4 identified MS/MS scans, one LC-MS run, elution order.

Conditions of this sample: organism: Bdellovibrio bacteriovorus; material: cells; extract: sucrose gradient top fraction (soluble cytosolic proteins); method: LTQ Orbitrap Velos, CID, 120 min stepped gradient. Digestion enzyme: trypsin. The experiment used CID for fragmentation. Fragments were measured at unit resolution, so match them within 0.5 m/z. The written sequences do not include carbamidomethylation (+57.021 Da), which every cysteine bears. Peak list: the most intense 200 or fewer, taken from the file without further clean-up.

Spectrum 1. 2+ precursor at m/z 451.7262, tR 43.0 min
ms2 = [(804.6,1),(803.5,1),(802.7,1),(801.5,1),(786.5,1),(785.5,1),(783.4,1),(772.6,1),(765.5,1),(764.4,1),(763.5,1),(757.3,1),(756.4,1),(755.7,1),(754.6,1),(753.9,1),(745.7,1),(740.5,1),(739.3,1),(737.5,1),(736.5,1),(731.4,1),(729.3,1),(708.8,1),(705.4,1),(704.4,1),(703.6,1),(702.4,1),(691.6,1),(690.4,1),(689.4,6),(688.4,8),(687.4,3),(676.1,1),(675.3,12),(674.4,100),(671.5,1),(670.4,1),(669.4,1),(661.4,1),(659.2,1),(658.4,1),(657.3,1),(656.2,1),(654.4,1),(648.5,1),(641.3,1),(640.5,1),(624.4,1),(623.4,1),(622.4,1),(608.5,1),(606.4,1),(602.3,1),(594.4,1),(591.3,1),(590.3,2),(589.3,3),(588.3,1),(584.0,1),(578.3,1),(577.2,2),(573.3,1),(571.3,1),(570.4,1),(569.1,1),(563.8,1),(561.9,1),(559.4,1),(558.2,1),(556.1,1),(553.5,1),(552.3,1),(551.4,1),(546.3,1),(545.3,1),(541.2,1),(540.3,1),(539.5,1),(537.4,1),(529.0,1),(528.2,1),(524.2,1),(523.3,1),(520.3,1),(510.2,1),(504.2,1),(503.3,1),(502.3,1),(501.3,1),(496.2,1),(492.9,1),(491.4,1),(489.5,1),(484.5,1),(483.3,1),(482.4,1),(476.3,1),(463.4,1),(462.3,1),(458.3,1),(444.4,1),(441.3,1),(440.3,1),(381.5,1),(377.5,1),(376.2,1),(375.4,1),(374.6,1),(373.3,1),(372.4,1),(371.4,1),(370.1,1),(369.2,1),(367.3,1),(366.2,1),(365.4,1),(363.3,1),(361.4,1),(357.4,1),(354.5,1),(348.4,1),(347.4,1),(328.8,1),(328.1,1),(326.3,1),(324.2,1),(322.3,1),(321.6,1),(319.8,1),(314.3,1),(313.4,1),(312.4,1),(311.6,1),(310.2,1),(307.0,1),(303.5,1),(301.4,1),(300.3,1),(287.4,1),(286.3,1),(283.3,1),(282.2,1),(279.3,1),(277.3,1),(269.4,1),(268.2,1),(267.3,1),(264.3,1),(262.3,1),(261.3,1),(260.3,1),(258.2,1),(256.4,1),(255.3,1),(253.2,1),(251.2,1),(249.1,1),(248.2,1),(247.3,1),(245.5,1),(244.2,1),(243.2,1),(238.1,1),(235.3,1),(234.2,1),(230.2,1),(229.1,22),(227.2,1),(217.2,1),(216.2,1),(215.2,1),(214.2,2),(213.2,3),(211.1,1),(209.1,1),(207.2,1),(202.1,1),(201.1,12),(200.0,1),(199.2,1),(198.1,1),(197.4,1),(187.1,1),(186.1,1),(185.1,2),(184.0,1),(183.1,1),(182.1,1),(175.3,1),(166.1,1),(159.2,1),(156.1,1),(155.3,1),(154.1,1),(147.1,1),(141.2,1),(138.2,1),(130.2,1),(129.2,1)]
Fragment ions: 201.1 a2+ | 229.1 b2+ | 674.4 y6+ | 675.3 y6+ iso1
Top hit: VEPDDLSK [90%]
Backbone bonds with an ion: 1 of 7 | Organism: Bdellovibrio bacteriovorus

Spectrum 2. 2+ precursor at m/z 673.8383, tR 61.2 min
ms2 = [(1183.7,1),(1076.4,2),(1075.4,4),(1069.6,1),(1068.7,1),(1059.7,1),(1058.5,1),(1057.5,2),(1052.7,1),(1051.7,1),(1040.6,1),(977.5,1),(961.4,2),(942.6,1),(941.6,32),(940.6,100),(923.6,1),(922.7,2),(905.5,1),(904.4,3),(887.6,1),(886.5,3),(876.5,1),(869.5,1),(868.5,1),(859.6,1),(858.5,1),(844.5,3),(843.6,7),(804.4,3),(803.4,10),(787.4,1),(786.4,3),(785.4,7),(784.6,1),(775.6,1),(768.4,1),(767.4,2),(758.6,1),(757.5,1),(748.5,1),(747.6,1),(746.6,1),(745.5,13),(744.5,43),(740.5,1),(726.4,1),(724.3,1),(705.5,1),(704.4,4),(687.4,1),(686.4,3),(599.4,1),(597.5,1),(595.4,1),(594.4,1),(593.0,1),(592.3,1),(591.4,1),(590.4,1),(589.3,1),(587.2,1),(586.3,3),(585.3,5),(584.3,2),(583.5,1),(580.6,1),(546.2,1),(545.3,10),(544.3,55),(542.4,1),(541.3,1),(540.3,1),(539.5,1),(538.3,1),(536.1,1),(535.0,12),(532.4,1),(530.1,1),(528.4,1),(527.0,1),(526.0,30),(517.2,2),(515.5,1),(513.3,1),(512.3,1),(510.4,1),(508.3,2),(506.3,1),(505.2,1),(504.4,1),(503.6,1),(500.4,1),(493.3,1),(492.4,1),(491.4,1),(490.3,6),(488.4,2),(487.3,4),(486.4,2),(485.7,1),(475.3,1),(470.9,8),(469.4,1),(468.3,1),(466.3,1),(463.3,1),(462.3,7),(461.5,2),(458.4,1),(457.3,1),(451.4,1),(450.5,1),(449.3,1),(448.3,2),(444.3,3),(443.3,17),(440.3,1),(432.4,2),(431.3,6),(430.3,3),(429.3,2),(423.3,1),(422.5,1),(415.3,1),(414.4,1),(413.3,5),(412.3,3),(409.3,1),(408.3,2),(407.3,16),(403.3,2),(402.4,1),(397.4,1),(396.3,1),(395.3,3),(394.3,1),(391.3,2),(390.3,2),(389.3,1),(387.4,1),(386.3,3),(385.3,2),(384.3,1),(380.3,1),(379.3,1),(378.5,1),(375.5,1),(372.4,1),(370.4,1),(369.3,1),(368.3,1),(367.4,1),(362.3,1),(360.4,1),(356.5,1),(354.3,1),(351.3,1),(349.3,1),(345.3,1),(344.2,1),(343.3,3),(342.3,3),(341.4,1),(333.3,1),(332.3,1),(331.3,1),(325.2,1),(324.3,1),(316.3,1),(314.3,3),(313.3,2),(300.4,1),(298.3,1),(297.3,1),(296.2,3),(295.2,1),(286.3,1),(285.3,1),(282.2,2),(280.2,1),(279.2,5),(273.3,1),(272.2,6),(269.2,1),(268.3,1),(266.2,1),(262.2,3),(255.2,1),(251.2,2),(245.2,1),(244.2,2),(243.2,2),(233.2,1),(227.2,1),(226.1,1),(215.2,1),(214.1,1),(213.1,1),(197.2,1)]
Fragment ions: 272.2 y2+ | 279.2 b2+ | 386.3 y3+ | 387.4 y3+ iso1 | 390.3 b3-NH3+ | 407.3 b3+ | 408.3 b3+ iso1 | 443.3 y4+ | 444.3 y4+ iso1 | 470.9 y9++ | 486.4 b4-H2O+ | 487.3 b4-NH3+ | 488.4 b4-NH3+ iso1 | 526.0 y10-H2O++ | 535.0 y10++ | 544.3 y5+ | 545.3 y5+ iso1 | 585.3 b5-H2O+ | 686.4 b6-H2O+ | 687.4 b6-H2O+ iso1 | 704.4 b6+ | 705.5 b6+ iso1 | 744.5 y7+ | 745.5 y7+ iso1 | 785.4 b7-H2O+ | 803.4 b7+ | 804.4 b7+ iso1 | 843.6 y8+ | 844.5 y8+ iso1 | 886.5 b8-H2O+ | 887.6 b8-H2O+ iso1 | 904.4 b8+ | 905.5 b8+ iso1 | 940.6 y9+ | 941.6 y9+ iso1 | 1075.4 b10+ | 1076.4 b10+ iso1
Top hit: YDQPVTVTGNPR [99%]
Backbone bonds with an ion: 9 of 11 | Organism: Bdellovibrio bacteriovorus

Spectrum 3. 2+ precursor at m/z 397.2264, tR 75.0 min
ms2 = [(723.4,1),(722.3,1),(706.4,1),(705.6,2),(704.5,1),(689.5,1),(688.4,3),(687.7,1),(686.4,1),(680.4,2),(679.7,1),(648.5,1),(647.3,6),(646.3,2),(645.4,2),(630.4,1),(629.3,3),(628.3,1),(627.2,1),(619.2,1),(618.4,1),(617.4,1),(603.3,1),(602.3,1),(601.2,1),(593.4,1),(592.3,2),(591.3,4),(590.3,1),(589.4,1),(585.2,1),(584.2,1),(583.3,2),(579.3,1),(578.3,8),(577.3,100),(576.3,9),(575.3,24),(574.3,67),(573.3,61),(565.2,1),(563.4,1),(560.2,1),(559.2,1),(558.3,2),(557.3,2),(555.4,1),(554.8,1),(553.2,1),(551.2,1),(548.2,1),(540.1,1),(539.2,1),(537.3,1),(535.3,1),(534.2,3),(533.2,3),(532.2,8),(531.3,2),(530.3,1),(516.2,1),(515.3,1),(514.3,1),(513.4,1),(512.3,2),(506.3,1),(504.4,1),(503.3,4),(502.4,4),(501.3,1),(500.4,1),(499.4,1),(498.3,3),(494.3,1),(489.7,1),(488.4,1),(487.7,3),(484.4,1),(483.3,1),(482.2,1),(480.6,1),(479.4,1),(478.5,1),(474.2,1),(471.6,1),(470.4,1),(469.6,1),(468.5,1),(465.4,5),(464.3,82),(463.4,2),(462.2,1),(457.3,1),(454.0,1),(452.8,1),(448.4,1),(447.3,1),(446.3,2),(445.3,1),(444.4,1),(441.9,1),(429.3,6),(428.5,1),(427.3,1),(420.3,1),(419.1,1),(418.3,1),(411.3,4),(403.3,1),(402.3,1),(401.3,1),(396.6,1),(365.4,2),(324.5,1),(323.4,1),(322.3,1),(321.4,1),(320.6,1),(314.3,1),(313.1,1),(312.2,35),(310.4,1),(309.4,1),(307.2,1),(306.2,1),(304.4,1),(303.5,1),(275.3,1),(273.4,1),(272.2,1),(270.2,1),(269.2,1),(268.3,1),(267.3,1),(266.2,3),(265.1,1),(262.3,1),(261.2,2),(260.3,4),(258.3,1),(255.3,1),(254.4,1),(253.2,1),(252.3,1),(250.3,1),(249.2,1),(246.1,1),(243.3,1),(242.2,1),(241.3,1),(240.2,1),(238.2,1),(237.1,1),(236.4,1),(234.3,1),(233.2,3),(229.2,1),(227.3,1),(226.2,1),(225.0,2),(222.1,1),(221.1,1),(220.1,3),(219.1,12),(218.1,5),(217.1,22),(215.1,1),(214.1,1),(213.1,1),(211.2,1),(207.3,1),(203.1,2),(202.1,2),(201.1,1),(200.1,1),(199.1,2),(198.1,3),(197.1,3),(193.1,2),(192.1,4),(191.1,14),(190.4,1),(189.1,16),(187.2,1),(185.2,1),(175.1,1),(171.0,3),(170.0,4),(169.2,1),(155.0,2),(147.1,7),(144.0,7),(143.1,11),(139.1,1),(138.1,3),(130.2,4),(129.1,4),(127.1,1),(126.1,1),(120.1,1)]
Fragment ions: 129.1 y1-H2O+ | 130.2 y1-NH3+ | 147.1 y1+ | 189.1 a2+ | 217.1 b2+ | 218.1 y2+ | 312.2 b3-H2O+ | 411.3 b4-H2O+ | 429.3 b4+ | 464.3 y4+ | 465.4 y4+ iso1 | 576.3 b5+ | 577.3 y5+ | 578.3 y5+ iso1 | 629.3 b6-H2O+ | 630.4 b6-H2O+ iso1 | 647.3 b6+ | 648.5 b6+ iso1
Top hit: DTLVFAK [99%]
Backbone bonds with an ion: 5 of 6 | Organism: Bdellovibrio bacteriovorus

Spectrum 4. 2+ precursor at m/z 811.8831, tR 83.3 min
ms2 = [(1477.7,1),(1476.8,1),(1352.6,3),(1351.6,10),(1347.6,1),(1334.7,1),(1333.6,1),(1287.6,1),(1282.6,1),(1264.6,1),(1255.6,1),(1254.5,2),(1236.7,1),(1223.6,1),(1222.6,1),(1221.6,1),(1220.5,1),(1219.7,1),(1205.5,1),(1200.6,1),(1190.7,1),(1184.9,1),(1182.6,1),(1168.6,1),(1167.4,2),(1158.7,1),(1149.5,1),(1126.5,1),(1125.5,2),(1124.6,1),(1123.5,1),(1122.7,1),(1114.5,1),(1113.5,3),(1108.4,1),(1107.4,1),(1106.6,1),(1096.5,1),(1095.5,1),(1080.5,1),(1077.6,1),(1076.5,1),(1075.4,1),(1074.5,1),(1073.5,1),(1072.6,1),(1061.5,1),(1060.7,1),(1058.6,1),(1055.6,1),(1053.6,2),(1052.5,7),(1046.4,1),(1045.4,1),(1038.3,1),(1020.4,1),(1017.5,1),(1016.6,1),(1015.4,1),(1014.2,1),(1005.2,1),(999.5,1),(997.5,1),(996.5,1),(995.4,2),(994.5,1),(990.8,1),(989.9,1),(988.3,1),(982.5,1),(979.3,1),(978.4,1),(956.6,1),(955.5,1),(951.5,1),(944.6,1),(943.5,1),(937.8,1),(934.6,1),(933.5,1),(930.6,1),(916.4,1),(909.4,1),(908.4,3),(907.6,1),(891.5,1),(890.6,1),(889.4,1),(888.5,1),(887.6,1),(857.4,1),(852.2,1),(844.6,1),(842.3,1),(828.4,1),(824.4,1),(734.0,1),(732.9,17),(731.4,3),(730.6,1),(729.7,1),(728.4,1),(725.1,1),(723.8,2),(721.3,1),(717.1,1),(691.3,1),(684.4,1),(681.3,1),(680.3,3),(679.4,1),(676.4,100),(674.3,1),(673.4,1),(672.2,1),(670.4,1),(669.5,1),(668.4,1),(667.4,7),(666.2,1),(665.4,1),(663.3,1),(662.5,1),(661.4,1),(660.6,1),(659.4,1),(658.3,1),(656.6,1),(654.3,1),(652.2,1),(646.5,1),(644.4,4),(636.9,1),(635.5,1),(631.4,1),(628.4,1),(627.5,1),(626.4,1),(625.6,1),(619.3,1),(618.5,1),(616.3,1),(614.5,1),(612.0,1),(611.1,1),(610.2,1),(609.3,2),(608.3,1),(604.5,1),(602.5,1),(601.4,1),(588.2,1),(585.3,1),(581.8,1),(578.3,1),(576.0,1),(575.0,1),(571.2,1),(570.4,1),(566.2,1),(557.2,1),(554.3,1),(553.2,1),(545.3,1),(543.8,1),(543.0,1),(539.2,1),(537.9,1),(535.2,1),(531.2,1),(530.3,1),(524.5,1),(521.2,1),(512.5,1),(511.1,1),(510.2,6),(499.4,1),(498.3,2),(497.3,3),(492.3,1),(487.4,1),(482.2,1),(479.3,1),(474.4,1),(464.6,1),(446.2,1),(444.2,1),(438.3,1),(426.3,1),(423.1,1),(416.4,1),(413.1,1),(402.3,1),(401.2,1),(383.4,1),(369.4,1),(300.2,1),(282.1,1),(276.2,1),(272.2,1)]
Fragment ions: 510.2 y4+ | 511.1 y4+ iso1 | 667.4 y13-H2O++ | 676.4 y13++ | 680.3 y6+ | 681.3 y6+ iso1 | 732.9 y14++ | 908.4 y8+ | 909.4 y8+ iso1 | 1052.5 y10+ | 1053.6 y10+ iso1 | 1113.5 b12+ | 1114.5 b12+ iso1 | 1167.4 y11+ | 1168.6 y11+ iso1 | 1254.5 y12+ | 1255.6 y12+ iso1 | 1351.6 y13+ | 1352.6 y13+ iso1
Top hit: SALPSDGSIDAVSM[+15.9949]EK [99%]
Backbone bonds with an ion: 8 of 15 | Organism: Bdellovibrio bacteriovorus